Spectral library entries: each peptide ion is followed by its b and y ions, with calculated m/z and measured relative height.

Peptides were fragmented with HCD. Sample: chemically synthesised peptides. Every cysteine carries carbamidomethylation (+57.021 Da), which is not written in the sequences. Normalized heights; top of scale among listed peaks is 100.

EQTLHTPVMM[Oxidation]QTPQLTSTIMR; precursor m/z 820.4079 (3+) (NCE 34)
175.119	18	y1
258.108	3	b2
306.159	4	y2
359.156	2	b3
520.291	3	y4
523.787	9	y9 2+
607.323	9	y5
609.299	6	b5
708.371	17	y6
710.347	16	b6
819.884	2	b14 2+
821.455	22	y7
906.468	9	b8
949.514	9	y8
1037.508	10	b9
1046.566	100	y9
1147.614	7	y10
1184.544	4	b10
1275.673	4	y11
1413.650	3	b12

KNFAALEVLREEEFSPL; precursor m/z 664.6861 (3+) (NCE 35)
229.155	100	y2
243.145	3	b2
316.187	6	y3
390.214	2	b3
461.251	2	b4
532.288	4	b5
645.372	2	b6
700.880	5	b12 2+
765.402	14	b13 2+
766.404	2	y13 2+
774.414	3	b7
838.936	5	b14 2+
882.452	5	b15 2+

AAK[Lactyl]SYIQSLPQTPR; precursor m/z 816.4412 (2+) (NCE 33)
143.081	5	b2
175.119	42	y1
272.172	17	y2
343.198	36	b3
373.219	7	y3
430.230	7	b4
461.237	7	b8 2+
593.293	4	b5
598.331	100	y5
706.377	5	b6
711.415	14	y6
798.447	42	y7
926.505	57	y8
1039.589	55	y9
1202.653	39	y10
1289.685	63	y11

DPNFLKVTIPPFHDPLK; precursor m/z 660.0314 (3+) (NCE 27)
147.113	5	y1
260.197	1	y2
327.130	3	b3
357.250	21	y3
427.232	5	y7 2+
458.250	5	b8 2+
474.198	5	b4
475.758	100	y8 2+
514.792	2	b9 2+
532.300	1	y9 2+
587.282	8	b5
609.336	3	y5
632.358	1	y11 2+
715.377	3	b6
752.948	1	y13 2+
753.909	3	b13 2+
756.404	1	y6
811.422	8	b14 2+
814.446	5	b7
826.482	1	y14 2+
853.457	26	y7
883.504	3	y15 2+
915.493	13	b8
916.491	4	b16 2+
950.509	40	y8
1028.578	16	b9

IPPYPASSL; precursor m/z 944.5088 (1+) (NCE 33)
211.144	15	b2
219.134	1	y2
306.166	4	y3
308.197	11	b3
377.203	1	y4
471.260	9	b4
474.256	51	y5
637.319	6	y6
734.372	8	y7
813.414	5	b8
831.425	100	y8

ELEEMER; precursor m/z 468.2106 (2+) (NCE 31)
175.119	29	y1
243.134	10	b2
304.162	34	y2
372.177	1	b3
435.202	60	y3
564.245	75	y4
693.287	100	y5
806.371	6	y6

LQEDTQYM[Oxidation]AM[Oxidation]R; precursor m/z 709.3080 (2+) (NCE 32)
175.119	16	y1
242.150	100	b2
322.154	9	y2
371.193	16	b3
393.191	22	y3
466.702	2	y7 2+
486.219	6	b4
540.227	25	y4
587.267	2	b5
652.766	2	y10 2+
703.290	41	y5
715.326	1	b6
831.349	21	y6
932.396	28	y7
1047.423	33	y8
1176.466	69	y9
1304.525	1	y10

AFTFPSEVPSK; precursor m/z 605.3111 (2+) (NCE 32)
147.113	5	y1
219.113	45	b2
234.145	7	y2
320.160	37	b3
331.198	97	y3
372.200	42	y7 2+
430.266	15	y4
445.735	6	y8 2+
559.309	4	y5
646.341	10	y6
743.393	100	y7
890.462	16	y8
991.509	15	y9

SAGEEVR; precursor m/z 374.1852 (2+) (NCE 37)
159.076	44	b2
175.119	50	y1
216.098	4	b3
274.187	68	y2
403.230	26	y3
532.273	12	y4
589.294	100	y5
660.331	12	y6

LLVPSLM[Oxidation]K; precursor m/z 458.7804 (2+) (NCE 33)
147.113	10	y1
227.175	100	b2
294.148	20	y2
296.162	18	y5 2+
326.244	2	b3
345.696	2	y6 2+
407.232	10	y3
494.264	13	y4
591.317	70	y5
690.385	21	y6
803.470	2	y7

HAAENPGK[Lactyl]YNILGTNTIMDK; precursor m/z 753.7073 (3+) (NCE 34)
147.113	16	y1
209.103	36	b2
262.140	21	y2
280.140	8	b3
393.180	38	y3
409.183	22	b4
439.212	28	b8 2+
440.216	5	y8 2+
506.264	16	y4
523.226	76	b5
577.765	9	b10 2+
607.312	16	y5
634.307	31	b11 2+
677.300	39	b7
721.355	20	y6
822.403	13	y7
877.416	100	b8
877.429	100	b16 2+
879.424	100	y8
992.508	99	y9
1040.480	24	b9
1105.592	16	y10
1154.522	52	b10
1219.635	17	y11
1267.607	12	b11
1382.698	12	y12